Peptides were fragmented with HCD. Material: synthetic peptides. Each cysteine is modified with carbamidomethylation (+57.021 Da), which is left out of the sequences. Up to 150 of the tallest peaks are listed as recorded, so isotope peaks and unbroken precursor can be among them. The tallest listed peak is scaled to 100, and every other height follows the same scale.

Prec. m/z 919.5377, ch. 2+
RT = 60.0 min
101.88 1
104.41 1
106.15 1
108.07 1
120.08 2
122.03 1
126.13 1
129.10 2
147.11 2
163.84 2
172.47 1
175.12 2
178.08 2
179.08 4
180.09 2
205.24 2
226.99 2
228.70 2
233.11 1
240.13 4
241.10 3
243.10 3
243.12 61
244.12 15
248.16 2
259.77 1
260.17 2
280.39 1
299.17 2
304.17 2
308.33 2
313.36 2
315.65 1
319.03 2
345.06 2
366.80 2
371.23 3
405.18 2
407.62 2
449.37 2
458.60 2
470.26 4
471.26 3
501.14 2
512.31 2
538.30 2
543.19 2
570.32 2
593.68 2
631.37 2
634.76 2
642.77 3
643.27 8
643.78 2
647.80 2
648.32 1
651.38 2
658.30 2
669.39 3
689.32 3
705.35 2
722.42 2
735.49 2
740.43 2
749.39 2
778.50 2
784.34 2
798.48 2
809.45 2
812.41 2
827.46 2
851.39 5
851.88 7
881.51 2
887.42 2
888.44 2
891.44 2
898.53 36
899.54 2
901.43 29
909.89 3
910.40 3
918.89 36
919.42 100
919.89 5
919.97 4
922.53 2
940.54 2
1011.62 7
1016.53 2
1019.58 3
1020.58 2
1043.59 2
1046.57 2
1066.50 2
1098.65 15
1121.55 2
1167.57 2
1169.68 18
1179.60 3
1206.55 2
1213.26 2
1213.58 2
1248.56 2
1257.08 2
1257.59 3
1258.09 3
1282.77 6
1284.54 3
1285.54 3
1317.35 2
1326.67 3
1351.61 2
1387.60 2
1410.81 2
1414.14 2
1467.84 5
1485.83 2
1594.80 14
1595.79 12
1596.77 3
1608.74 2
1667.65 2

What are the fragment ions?
147.11 y1 +K, 631.37 y6, 898.53 y9 +PGL, 1011.62 y10 +L, 1098.65 y11 +S, 1169.68 y12 +A, 1282.77 y13 +L, 1467.84 y15 +GQ, 371.23 b4, 669.39 b7 +GQL, 740.43 b8 +A, 827.46 b9 +S, 940.54 b10 +L, 129.10 y1-18, 240.13 b3-18, 538.30 b6-18, 651.38 b7-18, 722.42 b8-18, 809.45 b9-18, 922.53 b10-18, 1019.58 b11-18, 299.17 internal LGQ, 899.54 y9 isotope, 1020.58 b11-18 isotope

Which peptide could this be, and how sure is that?
ASVLGQLASLPGLNLGSLK
Estimated confidence: firm